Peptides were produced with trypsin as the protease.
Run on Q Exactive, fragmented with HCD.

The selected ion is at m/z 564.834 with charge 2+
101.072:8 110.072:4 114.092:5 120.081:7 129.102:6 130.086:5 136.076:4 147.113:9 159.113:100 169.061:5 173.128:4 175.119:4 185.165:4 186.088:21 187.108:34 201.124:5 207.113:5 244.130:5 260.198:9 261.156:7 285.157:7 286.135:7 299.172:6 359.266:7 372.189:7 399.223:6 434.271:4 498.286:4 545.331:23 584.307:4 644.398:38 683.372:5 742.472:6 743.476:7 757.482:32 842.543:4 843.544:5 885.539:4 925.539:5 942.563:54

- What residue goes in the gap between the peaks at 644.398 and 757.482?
  The two peaks differ by 113.084; this matches leucine or isoleucine (L/I), residue mass 113.084.

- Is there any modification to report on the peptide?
  Nope.

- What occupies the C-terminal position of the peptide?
  K = lysine.

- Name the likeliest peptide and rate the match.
  SVGQIVGEVLK
Confidence: 0.99
Competing matches: none

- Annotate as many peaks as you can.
  - 147.113: y1 +K
- 260.198: y2 +L
- 359.266: y3 +V
- 545.331: y5 +GE
- 644.398: y6 +V
- 757.482: y7 +I
- 885.539: y8 +Q
- 942.563: y9 +G
- 187.108: b2 +SV
- 244.130: b3 +G
- 372.189: b4 +Q
- 129.102: y1-H2O
- 130.086: y1-NH3
- 434.271: y8-H2O 2+
- 925.539: y9-NH3
- 159.113: a2
- 186.088: int GQ
- 285.157: int VGQ
- 299.172: int GQI
- 399.223: int IVGE
- 101.072: immonium Q

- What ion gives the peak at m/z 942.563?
  m/z 942.563: y9, the last 9 residues (GQIVGEVLK), charge 1+.

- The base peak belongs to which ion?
  For m/z 159.113, the assignment is a2: the first 2 residues (SV), charge 1+, minus CO.

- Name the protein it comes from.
  Probable 26S proteasome regulatory subunit 10B (rpt-4, O17071, Caenorhabditis elegans), residues 69 to 79 (shared; other genes: 9).